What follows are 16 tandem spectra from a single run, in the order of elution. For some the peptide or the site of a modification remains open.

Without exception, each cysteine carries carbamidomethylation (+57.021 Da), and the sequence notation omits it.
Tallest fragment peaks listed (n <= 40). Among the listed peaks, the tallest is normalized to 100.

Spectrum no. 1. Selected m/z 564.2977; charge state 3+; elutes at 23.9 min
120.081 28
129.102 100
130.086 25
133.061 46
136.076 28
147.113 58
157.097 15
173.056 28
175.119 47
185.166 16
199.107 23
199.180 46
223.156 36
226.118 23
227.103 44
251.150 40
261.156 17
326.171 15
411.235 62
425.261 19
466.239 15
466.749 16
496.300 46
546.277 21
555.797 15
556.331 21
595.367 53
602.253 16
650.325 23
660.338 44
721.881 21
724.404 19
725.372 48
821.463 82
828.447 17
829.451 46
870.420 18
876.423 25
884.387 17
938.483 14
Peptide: [Acetyl]-DTGKTPVEPEVAIHR
ID confidence: 0.25
Explained peaks: 821.463 (y7), 411.235 (y7++), 595.367 (y5), 175.119 (y1), 496.300 (y4), 425.261 (y3), 724.404 (y6), 870.420 (b8), 466.749 (y8-H2O++), 326.171 (int. PVE)

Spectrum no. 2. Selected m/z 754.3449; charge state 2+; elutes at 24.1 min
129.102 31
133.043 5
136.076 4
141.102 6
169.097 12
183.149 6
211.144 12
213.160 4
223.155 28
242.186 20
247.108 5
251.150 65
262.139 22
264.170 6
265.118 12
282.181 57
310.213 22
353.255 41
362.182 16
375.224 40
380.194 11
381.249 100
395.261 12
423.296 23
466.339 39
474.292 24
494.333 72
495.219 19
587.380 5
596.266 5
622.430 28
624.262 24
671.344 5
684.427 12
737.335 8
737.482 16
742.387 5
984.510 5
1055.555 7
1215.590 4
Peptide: [Acetyl]-SYCAEIAHNVSSK
ID confidence: 0.30
Explained peaks: 129.102 (y1-H2O), 265.118 (a2), 1055.555 (y10), 984.510 (y9), 742.387 (y7), 133.043 (imm. C(cam)), 671.344 (y6), 1215.590 (y11), 136.076 (imm. Y)

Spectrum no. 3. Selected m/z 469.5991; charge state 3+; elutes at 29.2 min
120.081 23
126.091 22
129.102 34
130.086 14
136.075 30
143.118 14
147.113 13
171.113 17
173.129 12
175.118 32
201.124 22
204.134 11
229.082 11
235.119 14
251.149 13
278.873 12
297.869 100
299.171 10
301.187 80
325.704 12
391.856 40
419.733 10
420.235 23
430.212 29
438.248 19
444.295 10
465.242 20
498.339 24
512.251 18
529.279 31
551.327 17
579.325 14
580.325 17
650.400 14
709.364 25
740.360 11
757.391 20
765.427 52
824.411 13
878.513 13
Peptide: [Acetyl]-KQMVIDVLHPGK
ID confidence: 0.90
Theoretical neutral mass: 1405.7752 Da; Share of listed intensity explained: 56%; Protein's organism: Homo sapiens; Order taken from the database: none
Explained peaks: 301.187 (y3), 765.427 (y7), 129.102 (y1-H2O), 529.279 (b4), 430.212 (b3), 420.235 (y4-H2O), 465.242 (int. DVLH), 757.391 (b6), 438.248 (y4), 512.251 (b4-NH3), 171.113 (b1), 551.327 (y5), 130.086 (y1-NH3), 143.118 (a1), 235.119 (int. HP), 650.400 (y6), 147.113 (y1), 251.149 (int. LH), 878.513 (y8), 325.704 (y6++), 204.134 (y2), 740.360 (b6-NH3), 299.171 (b2), 419.733 (b7-H2O++)

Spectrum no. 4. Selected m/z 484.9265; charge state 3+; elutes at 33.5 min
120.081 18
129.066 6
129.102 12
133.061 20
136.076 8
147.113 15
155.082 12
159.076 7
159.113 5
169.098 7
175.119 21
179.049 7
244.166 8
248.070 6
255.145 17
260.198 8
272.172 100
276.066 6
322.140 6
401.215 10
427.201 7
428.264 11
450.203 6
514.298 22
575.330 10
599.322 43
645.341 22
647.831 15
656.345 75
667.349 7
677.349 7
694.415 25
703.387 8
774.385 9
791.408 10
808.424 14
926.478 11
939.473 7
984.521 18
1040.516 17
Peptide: [Acetyl]-VNGRPLEMIEPR
ID confidence: 0.85
Theoretical neutral mass: 1451.7555 Da; Share of listed intensity explained: 59%; Protein's organism: Homo sapiens; Order taken from the database: G3-R4, P5-L6
Explained peaks: 272.172 (y2), 656.345 (y11++), 599.322 (y10++), 645.341 (y5), 514.298 (y4), 175.119 (y1), 984.521 (y8), 255.145 (y2-NH3), 647.831 (y11-NH3++), 808.424 (b7), 401.215 (y3), 791.408 (b7-NH3), 774.385 (y6), 939.473 (b8)

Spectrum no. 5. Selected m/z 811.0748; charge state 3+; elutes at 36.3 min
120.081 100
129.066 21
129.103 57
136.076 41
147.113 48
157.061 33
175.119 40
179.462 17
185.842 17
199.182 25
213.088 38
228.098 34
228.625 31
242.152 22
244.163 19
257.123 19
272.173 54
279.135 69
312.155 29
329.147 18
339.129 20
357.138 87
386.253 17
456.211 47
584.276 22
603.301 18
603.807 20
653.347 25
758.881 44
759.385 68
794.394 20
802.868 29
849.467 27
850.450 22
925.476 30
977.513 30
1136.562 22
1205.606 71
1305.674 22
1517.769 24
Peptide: [Acetyl]-GGAEVQIFAPDVPQMHVIDHTK
ID confidence: 0.40
Explained peaks: 120.081 (imm. F), 357.138 (b4), 1205.606 (y10), 759.385 (y13++ M+1), 129.103 (y1-H2O), 147.113 (y1), 456.211 (b5), 758.881 (y13++), 213.088 (int. PD), 228.098 (b3), 157.061 (b2), 312.155 (int. PDV), 849.467 (y7), 242.152 (int. QI), 584.276 (b6), 129.066 (a2), 794.394 (y14++), 339.129 (b4-H2O), 603.807 (y10++ M+1), 329.147 (a4), 603.301 (y10++)

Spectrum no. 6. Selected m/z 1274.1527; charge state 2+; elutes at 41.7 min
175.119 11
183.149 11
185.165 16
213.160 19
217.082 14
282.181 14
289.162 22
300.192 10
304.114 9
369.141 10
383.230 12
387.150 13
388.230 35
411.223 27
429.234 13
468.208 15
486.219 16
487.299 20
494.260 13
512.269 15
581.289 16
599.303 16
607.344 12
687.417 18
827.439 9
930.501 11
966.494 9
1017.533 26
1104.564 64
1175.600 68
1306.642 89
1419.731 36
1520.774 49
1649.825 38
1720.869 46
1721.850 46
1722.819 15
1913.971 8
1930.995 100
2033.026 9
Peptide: VISESTPIAETIMASSNESLVVNR
ID confidence: 0.99
Theoretical neutral mass: 2546.2898 Da; Share of listed intensity explained: 81%; Protein's organism: Homo sapiens; Order taken from the database: V1-I2, S5-T6, P7-I8, N17-E18, S19-L20
Explained peaks: 1930.995 (y18), 1306.642 (y12), 1175.600 (y11), 1104.564 (y10), 1520.774 (y14), 1720.869 (y16), 1649.825 (y15), 1419.731 (y13), 388.230 (y3), 411.223 (b4-H2O), 1017.533 (y9), 289.162 (y2), 487.299 (y4), 213.160 (b2), 687.417 (y6), 185.165 (a2), 599.303 (b6-H2O), 512.269 (int. PIAET), 217.082 (int. SE), 282.181 (b3-H2O), 429.234 (b4), 383.230 (int. TPIA), 930.501 (y8), 175.119 (y1), 300.192 (b3), 304.114 (int. SES), 1913.971 (y18-NH3)

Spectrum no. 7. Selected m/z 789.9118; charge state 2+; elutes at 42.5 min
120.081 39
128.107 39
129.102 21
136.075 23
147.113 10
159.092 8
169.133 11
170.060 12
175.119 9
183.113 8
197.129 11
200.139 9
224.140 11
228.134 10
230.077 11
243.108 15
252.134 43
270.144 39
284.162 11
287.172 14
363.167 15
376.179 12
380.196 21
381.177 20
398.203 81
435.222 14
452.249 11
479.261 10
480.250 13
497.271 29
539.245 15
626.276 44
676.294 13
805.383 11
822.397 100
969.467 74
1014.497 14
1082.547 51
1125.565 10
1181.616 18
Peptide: [Acetyl]-LNQVIFPVSYNDK
ID confidence: 0.50
Explained peaks: 822.397 (y7), 398.203 (b3), 969.467 (y8), 1082.547 (y9), 626.276 (y5), 252.134 (b2-H2O), 128.107 (a1), 120.081 (imm. F), 270.144 (b2), 497.271 (b4), 136.075 (imm. Y), 380.196 (b3-H2O), 129.102 (y1-H2O), 381.177 (b3-NH3), 1181.616 (y10), 243.108 (int. NQ), 539.245 (y4), 676.294 (int. PVSYND), 376.179 (y3), 197.129 (int. PV), 284.162 (int. PVS), 169.133 (int. PV-CO), 230.077 (int. ND), 479.261 (b4-H2O), 147.113 (y1), 228.134 (int. QV), 200.139 (int. QV-CO)

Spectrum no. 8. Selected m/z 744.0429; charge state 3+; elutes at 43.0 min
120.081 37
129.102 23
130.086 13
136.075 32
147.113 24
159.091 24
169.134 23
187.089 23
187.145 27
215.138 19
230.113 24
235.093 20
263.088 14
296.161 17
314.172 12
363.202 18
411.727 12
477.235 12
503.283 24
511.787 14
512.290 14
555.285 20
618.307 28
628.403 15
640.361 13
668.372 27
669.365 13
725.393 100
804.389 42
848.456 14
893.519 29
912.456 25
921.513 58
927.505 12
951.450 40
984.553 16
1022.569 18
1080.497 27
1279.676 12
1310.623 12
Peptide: [Acetyl]-VREQLGPVTQEFWDNLEK
ID confidence: 0.75
Explained peaks: 725.393 (b6), 921.513 (b8), 804.389 (y6), 951.450 (y7), 120.081 (imm. F), 893.519 (a8), 618.307 (y5), 1080.497 (y8), 668.372 (b5), 503.283 (y4), 159.091 (imm. W), 147.113 (y1), 230.113 (int. TQ), 129.102 (y1-H2O), 555.285 (b4), 363.202 (b6++), 1022.569 (b9), 512.290 (b9++ M+1), 511.787 (b9++), 130.086 (y1-NH3), 411.727 (b7++), 1279.676 (b11)

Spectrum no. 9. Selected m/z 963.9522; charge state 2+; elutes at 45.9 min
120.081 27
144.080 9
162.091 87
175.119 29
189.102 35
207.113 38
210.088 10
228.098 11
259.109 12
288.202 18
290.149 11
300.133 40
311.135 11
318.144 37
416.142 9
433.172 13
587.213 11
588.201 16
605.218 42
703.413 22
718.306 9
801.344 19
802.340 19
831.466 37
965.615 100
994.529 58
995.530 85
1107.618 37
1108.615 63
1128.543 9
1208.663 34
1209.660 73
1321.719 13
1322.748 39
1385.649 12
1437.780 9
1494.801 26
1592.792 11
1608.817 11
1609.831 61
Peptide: not identified

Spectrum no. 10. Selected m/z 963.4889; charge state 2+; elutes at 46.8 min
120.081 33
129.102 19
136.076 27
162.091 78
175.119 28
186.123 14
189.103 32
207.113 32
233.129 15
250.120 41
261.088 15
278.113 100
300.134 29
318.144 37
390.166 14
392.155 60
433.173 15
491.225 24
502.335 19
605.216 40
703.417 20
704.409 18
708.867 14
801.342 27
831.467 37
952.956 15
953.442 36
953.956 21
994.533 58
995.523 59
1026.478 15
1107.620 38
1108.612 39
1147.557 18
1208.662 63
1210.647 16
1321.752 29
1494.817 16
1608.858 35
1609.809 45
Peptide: [Acetyl]-FQDGDLTLYQSNTILR
ID confidence: 0.85
Theoretical neutral mass: 1924.9531 Da; Share of listed intensity explained: 45%; Protein's organism: Homo sapiens; Order taken from the database: F1-Q2, G4-D5, S11-N12, T13-L15
Explained peaks: 162.091 (a1), 1208.662 (y10), 994.533 (y8), 605.216 (b5), 1107.620 (y9), 318.144 (b2), 831.467 (y7), 120.081 (imm. F), 1321.752 (y11), 300.134 (b2-H2O), 175.119 (y1), 801.342 (b7-H2O), 136.076 (imm. Y), 703.417 (y6), 502.335 (y4), 433.173 (b3)

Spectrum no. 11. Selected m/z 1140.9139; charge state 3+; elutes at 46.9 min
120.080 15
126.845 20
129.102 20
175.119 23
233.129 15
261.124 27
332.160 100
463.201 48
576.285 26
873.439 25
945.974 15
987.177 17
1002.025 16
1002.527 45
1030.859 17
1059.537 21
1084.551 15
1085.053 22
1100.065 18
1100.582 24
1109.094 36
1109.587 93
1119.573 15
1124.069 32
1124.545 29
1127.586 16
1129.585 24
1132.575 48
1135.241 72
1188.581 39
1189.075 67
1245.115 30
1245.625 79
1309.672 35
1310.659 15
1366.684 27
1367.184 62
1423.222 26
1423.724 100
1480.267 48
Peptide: [Acetyl]-AFAMIIDKLEEDINSSMTNSTAASRPPVTLR
ID confidence: 0.35
Explained peaks: 332.160 (b3), 1245.625 (y23++ M+1), 1135.241 (precursor-NH3+++), 1189.075 (y22++ M+1), 1367.184 (y25++ M+1), 463.201 (b4), 1188.581 (y22++), 1124.069 (y21++), 1245.115 (y23++), 261.124 (b2), 1366.684 (y25++), 576.285 (b5), 1423.222 (y26++), 175.119 (y1), 1059.537 (y20++), 1002.025 (y19++), 233.129 (a2), 120.080 (imm. F)

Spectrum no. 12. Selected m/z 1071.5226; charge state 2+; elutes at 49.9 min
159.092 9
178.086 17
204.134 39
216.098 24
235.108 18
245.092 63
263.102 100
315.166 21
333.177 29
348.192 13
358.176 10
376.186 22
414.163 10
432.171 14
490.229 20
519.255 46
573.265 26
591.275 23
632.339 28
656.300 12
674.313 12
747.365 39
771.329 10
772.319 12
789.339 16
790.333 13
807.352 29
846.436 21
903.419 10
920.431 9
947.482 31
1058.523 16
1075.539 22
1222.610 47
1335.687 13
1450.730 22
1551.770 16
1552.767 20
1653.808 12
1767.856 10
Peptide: [Acetyl]-YGINTTDIFQTVDLWEGK
ID confidence: 0.80
Explained peaks: 263.102 (b2), 245.092 (b2-H2O), 1222.610 (y10), 519.255 (y4), 747.365 (y6), 204.134 (y2), 947.482 (y8), 807.352 (b7), 333.177 (y3), 632.339 (y5), 573.265 (b5-H2O), 216.098 (int. NT), 591.275 (b5), 1450.730 (y12), 376.186 (b3), 1075.539 (y9), 315.166 (y3-H2O), 846.436 (y7), 490.229 (b4), 1552.767 (y13 M+1), 235.108 (a2), 178.086 (a1), 789.339 (b7-H2O), 1551.770 (y13), 1058.523 (y9-NH3), 432.171 (int. NTTD), 348.192 (a3), 1335.687 (y11), 674.313 (b6-H2O), 358.176 (b3-H2O), 159.092 (imm. W), 920.431 (b8)

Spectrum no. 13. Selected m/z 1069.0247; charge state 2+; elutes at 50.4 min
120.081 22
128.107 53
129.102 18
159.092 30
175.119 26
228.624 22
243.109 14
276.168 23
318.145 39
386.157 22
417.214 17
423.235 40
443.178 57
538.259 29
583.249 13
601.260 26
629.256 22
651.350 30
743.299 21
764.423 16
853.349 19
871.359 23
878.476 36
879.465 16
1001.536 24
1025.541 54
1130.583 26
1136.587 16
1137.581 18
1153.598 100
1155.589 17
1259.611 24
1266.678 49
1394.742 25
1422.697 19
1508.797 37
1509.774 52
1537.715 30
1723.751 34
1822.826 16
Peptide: [Acetyl]-LDDGWNQIQFNLLDFTR
ID confidence: 0.85
Theoretical neutral mass: 2136.0276 Da; Share of listed intensity explained: 69%; Protein's organism: Homo sapiens; Order taken from the database: L1-D3
Explained peaks: 1153.598 (y9), 443.178 (b4), 1025.541 (y8), 128.107 (a1), 1266.678 (y10), 423.235 (y3), 1508.797 (y12), 878.476 (y7), 159.092 (imm. W), 651.350 (y5), 538.259 (y4), 601.260 (a5), 175.119 (y1), 1394.742 (y11), 276.168 (y2), 871.359 (b7), 386.157 (b3), 120.081 (imm. F), 629.256 (b5), 743.299 (b6), 853.349 (b7-H2O), 1137.581 (y9-NH3 M+1), 1136.587 (y9-NH3), 764.423 (y6), 243.109 (int. NQ)

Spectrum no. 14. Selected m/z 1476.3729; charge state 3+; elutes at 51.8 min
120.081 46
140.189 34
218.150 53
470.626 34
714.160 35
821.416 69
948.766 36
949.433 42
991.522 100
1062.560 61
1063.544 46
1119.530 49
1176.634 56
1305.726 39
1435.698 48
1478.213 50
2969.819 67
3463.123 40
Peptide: YLSQEEAQAVDQELFNEYQFSVDQLM[Oxidation]ELAGLSCATAIAK at M+1
ID confidence: 0.55
Explained peaks: 991.522 (y10), 821.416 (y8), 1062.560 (y11), 218.150 (y2), 1119.530 (b10), 120.081 (imm. F), 949.433 (b8)

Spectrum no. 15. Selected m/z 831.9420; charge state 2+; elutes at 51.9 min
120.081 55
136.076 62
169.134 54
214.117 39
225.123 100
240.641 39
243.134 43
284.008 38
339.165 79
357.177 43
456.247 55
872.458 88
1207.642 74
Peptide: [Acetyl]-VTNVEWLLDALYGK
ID confidence: 0.40
Explained peaks: 225.123 (b2-H2O), 339.165 (b3-H2O), 1207.642 (y10), 136.076 (imm. Y), 456.247 (b4), 357.177 (b3), 243.134 (b2), 214.117 (int. NV)

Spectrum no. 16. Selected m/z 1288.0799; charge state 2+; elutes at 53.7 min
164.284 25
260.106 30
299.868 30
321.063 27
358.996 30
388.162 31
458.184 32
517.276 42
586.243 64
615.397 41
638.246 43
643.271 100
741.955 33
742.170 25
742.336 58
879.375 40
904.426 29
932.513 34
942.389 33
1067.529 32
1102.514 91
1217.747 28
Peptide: [Acetyl]-DTAQQGVVNFPYDDFIQCVMSV
ID confidence: 0.40
Explained peaks: 643.271 (b6), 1102.514 (b10), 586.243 (b5), 742.336 (b7), 638.246 (int. PYDDF), 458.184 (b4), 388.162 (int. QCV)

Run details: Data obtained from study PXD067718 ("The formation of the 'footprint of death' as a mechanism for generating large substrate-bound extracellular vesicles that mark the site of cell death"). The sample was obtained from Homo sapiens. Experimental condition: strain: A431; treatment: BH3-mimetic cocktail (ABT-737 plus S63845); dose: 2.5 µM ABT-737, 0.5 µM S63845. Digestion: trypsin. The spectra come from Orbitrap Eclipse, and fragmentation was by HCD.